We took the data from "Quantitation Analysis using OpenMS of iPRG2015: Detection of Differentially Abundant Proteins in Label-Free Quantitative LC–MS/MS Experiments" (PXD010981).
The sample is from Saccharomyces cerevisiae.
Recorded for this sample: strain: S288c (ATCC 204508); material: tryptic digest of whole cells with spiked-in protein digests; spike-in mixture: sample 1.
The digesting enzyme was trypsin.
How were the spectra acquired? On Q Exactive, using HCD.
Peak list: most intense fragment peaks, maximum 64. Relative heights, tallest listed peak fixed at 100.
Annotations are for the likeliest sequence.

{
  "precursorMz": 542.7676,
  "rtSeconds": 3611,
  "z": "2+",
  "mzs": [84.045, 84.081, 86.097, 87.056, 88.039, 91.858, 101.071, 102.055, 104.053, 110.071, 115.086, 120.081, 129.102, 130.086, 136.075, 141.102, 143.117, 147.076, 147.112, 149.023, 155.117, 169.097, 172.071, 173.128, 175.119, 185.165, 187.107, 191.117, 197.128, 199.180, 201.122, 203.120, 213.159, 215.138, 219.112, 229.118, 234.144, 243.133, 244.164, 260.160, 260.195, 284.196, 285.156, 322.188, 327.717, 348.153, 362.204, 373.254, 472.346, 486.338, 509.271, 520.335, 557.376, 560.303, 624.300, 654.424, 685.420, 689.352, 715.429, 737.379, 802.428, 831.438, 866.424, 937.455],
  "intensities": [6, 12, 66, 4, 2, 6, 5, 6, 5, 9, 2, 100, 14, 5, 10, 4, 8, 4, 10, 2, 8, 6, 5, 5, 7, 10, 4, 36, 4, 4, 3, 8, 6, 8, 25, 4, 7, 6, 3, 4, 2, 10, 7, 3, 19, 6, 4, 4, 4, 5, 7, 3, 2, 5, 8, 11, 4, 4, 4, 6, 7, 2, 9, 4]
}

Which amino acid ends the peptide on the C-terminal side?
Lysine (K)

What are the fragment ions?
- 147.11: y1+ +K
- 234.14: y2+ +S
- 362.20: y3+ +Q
- 509.27: y4+ +F
- 624.30: y5+ +D
- 737.38: y6+ +I
- 866.42: y7+ +E
- 937.46: y8+ +A
- 219.11: b2+ +FA
- 348.15: b3+ +E
- 129.10: y1-H2O+
- 130.09: y1-NH3+
- 191.12: a2+
- 201.12: internal ID-CO
- 215.14: internal EI-CO
- 229.12: internal ID
- 243.13: internal EI
- 84.05: immonium E-H2O
- 84.08: immonium K-NH3
- 86.10: immonium L/I
- 88.04: immonium D
- 101.07: immonium Q
- 102.06: immonium E
- 120.08: immonium F

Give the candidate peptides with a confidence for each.
FAEIDFQSK (confidence 99%)

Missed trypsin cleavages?
None were missed.

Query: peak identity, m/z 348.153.
m/z 348.153 represents b3+, namely the first 3 residues (FAE), charge 1+.

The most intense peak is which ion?
Peak at m/z 120.081, assigned immonium F: the immonium ion of phenylalanine.

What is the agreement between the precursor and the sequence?
Error -2.8 ppm vs. calculated m/z 542.7691.